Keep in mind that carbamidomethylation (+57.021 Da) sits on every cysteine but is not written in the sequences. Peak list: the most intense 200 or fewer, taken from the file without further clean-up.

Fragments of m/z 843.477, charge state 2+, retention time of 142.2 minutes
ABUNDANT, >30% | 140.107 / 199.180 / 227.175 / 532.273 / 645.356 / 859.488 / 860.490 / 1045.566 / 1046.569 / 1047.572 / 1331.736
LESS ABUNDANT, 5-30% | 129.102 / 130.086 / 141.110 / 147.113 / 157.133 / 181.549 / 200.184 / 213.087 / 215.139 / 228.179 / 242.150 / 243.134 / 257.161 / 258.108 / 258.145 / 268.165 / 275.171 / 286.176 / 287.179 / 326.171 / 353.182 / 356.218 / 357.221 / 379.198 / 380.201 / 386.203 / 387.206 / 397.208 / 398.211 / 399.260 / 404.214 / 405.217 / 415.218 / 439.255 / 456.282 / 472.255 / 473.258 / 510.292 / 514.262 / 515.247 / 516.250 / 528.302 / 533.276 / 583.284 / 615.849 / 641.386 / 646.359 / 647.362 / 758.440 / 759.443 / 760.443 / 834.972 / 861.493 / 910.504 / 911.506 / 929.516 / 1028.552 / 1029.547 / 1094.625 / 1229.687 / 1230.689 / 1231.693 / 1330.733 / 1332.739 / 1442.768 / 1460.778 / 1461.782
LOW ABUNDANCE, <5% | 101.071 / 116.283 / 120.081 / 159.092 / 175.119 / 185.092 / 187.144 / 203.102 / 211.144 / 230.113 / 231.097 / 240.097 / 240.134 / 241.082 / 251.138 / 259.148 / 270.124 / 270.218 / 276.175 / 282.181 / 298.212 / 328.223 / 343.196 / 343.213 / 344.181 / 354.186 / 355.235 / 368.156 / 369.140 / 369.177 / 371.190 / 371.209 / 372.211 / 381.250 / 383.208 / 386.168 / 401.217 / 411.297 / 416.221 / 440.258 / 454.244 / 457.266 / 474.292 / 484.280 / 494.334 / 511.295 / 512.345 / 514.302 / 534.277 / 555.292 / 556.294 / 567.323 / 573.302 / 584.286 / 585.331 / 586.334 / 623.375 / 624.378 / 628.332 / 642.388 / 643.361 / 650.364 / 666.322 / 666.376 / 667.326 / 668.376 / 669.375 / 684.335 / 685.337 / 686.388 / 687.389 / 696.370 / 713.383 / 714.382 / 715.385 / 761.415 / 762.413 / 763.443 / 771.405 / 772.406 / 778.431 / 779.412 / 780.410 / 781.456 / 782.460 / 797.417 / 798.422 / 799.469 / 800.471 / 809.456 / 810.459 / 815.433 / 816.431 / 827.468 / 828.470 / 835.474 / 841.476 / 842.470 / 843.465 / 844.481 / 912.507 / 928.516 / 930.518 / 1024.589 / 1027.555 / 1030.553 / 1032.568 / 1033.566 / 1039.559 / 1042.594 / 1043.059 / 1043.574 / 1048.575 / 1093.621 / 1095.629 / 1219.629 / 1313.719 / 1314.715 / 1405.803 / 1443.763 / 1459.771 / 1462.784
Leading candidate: LLETK(+56.03)WTLLQEQK - 90%
Modifications: propionylation on K5
Monoisotopic mass: 1684.9400 Da
Share of listed intensity explained: 60%
Observed mass: 1684.939 Da
Order not shown by the fragments: none
Identified fragments: immonium Q at 101.071; y1-H2O at 129.102; y1-NH3 at 130.086; y1 at 147.113; immonium W at 159.092; int(TL-CO) at 187.144; a2 at 199.180; a2 M+1 at 200.184; int(ET-CO) at 203.102; int(ET-H2O) at 213.087; int(TL) at 215.139; b2 at 227.175; b2 M+1 at 228.179; int(QE-CO) at 230.113; int(ET) at 231.097; int(QE-H2O) at 240.097; int(LQ) at 242.150; int(LE) at 243.134; y2-H2O at 257.161; int(QE) at 258.108; y2-NH3 at 258.145; y2-NH3 M+1 at 259.148; int(TK(+56.03)-H2O) at 268.165; y2 at 275.171; y2 M+1 at 276.175; int(TK(+56.03)) at 286.176; int(TK(+56.03)) M+1 at 287.179; int(LET-H2O) at 326.171; a3 at 328.223; int(LET) at 344.181; int(LQE-H2O) at 353.182; int(LQE-H2O) M+1 at 354.186; int(LLQ) at 355.235; b3 at 356.218; b3 M+1 at 357.221; int(QEQ-H2O) at 368.156; int(LQE) at 371.190; y6-NH3(2+) at 371.209; int(WTL-H2O) at 383.208; int(QEQ) at 386.168; y3-H2O at 386.203; y3-H2O M+1 at 387.206; int(ETK(+56.03)-H2O) at 397.208; int(ETK(+56.03)-H2O) M+1 at 398.211; int(WTL) at 401.217; y3 at 404.214; y3 M+1 at 405.217; int(ETK(+56.03)) at 415.218; int(ETK(+56.03)) M+1 at 416.221; b4-H2O at 439.255; b4-H2O M+1 at 440.258; int(TK(+56.03)W-H2O) at 454.244; int(TLLQ) at 456.282; b4 at 457.266; int(TK(+56.03)W) at 472.255; int(TK(+56.03)W) M+1 at 473.258; int(LLQE) at 484.280; y4-H2O at 514.262; int(WTLL) at 514.302; y4-NH3 at 515.247; y4-NH3 M+1 at 516.250; int(LETK(+56.03)) at 528.302; y4 at 532.273; y4 M+1 at 533.276; y4 M+2 at 534.277; int(TK(+56.03)WT) at 573.302; b5-H2O at 623.375; y5-NH3 at 628.332; b5 at 641.386; b5 M+1 at 642.388; y5 at 645.356; y5 M+1 at 646.359; y5 M+2 at 647.362; y6 at 758.440; y6 M+1 at 759.443; y6 M+2 at 760.443; b12-H2O(2+) at 761.415; a6 at 799.469; b6-H2O at 809.456; b6 at 827.468; b6 M+1 at 828.470; y7-H2O at 841.476; y7 at 859.488; y7 M+1 at 860.490; y7 M+2 at 861.493; b7-H2O at 910.504; b7-H2O M+1 at 911.506; b7-H2O M+2 at 912.507; b7 at 928.516; y8-H2O at 1027.555; y8 at 1045.566; y9 at 1229.687; y10-NH3 at 1313.719; y10-NH3 M+1 at 1314.715; y10 at 1330.733; y11 at 1459.771

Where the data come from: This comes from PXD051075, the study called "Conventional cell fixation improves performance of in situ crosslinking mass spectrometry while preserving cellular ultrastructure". Species listed for the study: Escherichia coli and Homo sapiens. The sample: strain: A549; material: cells; treatment: 4% formaldehyde fixation; dose: 1 mM labeling reagent; time: 30 min labeling; medium: Ham's F-12K with 10% FBS. The peptides come from proteins digested with trypsin. The instrument in this experiment was Orbitrap Eclipse; ions were fragmented by HCD.